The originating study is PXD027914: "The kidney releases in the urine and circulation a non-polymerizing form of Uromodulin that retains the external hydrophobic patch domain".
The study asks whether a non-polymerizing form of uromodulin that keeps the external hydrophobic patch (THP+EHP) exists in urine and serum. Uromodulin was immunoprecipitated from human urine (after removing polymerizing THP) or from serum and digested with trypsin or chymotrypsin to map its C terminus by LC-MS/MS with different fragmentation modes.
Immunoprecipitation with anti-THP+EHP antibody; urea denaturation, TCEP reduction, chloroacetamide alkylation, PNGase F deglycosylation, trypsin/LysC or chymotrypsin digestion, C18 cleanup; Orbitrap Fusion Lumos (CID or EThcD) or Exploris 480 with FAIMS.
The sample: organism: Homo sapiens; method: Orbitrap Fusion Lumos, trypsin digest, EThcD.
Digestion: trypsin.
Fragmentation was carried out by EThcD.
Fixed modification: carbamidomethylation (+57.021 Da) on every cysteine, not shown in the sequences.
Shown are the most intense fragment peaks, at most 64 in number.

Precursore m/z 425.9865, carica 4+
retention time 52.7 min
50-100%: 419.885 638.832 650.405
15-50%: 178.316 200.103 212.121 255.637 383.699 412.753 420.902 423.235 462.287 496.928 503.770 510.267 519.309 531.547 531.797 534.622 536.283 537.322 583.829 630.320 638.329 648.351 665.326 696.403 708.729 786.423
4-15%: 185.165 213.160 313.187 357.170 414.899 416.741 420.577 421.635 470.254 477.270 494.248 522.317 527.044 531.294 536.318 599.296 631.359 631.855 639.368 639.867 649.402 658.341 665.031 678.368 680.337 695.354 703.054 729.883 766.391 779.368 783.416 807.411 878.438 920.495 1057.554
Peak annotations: y12 3+ (496.93), y13 3+ (534.62), z4 (536.28), z5 (665.33), z6 (779.37), z7 (878.44), z8 2+ (503.77), z11 2+ (680.34), b2 (213.16), c6 (696.40), c7 2+ (412.75), c8 2+ (462.29), c9 2+ (519.31), c10 2+ (583.83), c11 2+ (648.35), c12 2+ (729.88), c13 2+ (786.42), a2 (185.17)
Sequence: VLLDTHKVNEEYLK
How sure: secure, 99%
Chemical formula: C77H125N19O24; Cleavages seen: 11 of 13; Neutral mass: 1699.917 Da